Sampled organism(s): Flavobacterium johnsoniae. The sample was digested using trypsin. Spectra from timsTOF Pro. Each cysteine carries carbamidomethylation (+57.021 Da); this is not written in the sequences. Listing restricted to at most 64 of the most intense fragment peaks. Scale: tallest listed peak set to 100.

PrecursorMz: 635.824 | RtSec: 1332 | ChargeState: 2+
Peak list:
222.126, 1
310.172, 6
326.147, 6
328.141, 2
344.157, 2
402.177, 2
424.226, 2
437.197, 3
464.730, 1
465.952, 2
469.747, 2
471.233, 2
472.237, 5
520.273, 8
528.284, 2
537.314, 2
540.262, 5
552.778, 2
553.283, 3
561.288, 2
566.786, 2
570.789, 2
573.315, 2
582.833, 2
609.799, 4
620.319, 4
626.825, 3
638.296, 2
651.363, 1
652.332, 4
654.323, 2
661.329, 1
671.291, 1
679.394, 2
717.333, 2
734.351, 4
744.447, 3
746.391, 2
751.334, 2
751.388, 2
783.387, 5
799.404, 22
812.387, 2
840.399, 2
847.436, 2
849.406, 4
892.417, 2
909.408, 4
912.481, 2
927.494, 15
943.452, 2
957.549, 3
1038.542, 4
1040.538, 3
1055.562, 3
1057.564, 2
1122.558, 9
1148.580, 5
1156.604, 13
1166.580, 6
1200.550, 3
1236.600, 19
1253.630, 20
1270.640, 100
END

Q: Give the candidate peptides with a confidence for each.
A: NTQKFDLNYK
Reliability: secure
Lower-ranked matches: -

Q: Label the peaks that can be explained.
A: 310.172 y2 | 326.147 b3-H2O | 344.157 b3 | 424.226 y3 | 472.237 b8-H2O 2+ | 520.273 y4-NH3 | 528.284 y8 2+ | 537.314 y4 | 626.825 prec-H2O 2+ | 652.332 y5 | 717.333 b6-NH3 | 734.351 b6 | 799.404 y6 | 847.436 b7 | 927.494 y7 | 943.452 b8-H2O | 1038.542 y8-NH3 | 1055.562 y8 | 1156.604 y9

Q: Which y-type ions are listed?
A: y2, y3, y4, y5, y6, y7, y8 and y9.

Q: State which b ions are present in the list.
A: b3, b6 and b7.